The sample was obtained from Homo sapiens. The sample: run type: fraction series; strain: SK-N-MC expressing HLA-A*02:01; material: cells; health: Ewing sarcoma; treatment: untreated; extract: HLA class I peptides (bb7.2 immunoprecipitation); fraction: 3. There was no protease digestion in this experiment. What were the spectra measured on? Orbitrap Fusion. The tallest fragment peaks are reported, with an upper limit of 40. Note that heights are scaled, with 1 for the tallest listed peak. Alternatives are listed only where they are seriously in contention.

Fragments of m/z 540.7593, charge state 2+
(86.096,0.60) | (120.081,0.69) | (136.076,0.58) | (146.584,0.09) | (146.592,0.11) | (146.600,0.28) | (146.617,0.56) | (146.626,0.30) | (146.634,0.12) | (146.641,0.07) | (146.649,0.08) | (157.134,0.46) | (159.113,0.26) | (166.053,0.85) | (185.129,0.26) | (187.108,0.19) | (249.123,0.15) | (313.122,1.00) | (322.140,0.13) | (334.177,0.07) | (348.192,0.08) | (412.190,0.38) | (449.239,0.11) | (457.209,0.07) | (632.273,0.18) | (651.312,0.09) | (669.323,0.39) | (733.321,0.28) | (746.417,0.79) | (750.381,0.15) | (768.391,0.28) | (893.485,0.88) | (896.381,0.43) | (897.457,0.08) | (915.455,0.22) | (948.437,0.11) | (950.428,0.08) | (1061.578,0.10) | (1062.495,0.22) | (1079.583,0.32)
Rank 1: ALYTGYVFM[Oxidation]
Certainty: 99%
Alternatives: none in contention
Theoretical neutral mass: 1079.4998 Da
Bonds covered: 6 of 8
Protein: Serine palmitoyltransferase small subunit A (SPTSSA, Q969W0)
Location: 48-56
Organism: Homo sapiens
Observed mass: 1079.504 Da
Order taken from the database: A1-L2, G5-Y6
Peak identities: 86.096 is L/I immonium, 120.081 is F immonium, 136.076 is Y immonium, 157.134 is a2, 166.053 is y1, 185.129 is b2, 249.123 is y2-CH4SO, 313.122 is y2, 322.140 is int. YTG, 348.192 is b3, 412.190 is y3, 449.239 is b4, 632.273 is y5, 651.312 is b6-H2O, 669.323 is b6, 733.321 is y6, 750.381 is b7-H2O, 768.391 is b7, 896.381 is y7, 897.457 is b8-H2O, 915.455 is b8